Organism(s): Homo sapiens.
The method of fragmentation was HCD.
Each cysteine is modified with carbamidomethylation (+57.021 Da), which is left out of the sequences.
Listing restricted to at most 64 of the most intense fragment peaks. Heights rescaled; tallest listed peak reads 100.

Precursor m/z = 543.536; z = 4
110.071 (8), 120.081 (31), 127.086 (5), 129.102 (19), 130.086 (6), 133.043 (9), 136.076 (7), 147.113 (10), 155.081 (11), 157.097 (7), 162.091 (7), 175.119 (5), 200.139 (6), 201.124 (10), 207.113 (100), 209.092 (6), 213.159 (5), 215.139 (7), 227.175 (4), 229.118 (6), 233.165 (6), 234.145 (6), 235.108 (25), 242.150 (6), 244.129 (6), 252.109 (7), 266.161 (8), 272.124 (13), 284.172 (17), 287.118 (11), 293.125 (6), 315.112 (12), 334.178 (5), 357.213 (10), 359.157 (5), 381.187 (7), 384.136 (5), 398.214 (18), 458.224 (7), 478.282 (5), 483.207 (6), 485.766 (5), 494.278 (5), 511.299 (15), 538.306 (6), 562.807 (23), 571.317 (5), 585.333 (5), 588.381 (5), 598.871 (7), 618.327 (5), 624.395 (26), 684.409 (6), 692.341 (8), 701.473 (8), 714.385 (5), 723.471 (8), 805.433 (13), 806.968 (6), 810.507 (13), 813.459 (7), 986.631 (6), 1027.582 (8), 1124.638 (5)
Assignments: 110.071 -> Imm-H | 120.081 -> Imm-F | 127.086 -> internal-PG-CO | 129.102 -> y1-H2O | 130.086 -> y1-NH3 | 133.043 -> Imm-C(cam) | 147.113 -> y1 | 155.081 -> internal-PG | 201.124 -> internal-DL-CO | 207.113 -> a2 | 213.159 -> internal-VL | 227.175 -> internal-LL | 229.118 -> internal-DL | 235.108 -> b2 | 244.129 -> internal-DK | 252.109 -> internal-NH | 266.161 -> y2-H2O | 284.172 -> y2 | 315.112 -> internal-PGC | 334.178 -> b3 | 357.213 -> internal-KDL | 359.157 -> internal-DKD | 381.187 -> y3-NH3 | 398.214 -> y3 | 458.224 -> internal-VDKD | 485.766 -> y8++ | 494.278 -> y4-NH3 | 511.299 -> y4
Peptide candidates: {"SFVDKDLLEPGCSVLLNHK": "90%"}
Mods: only the fixed ones; Formula: C96H155N25O30S; Source protein: 26S proteasome regulatory subunit 4 (PSMC1, P62191); Residues: 137-155; Species: Homo sapiens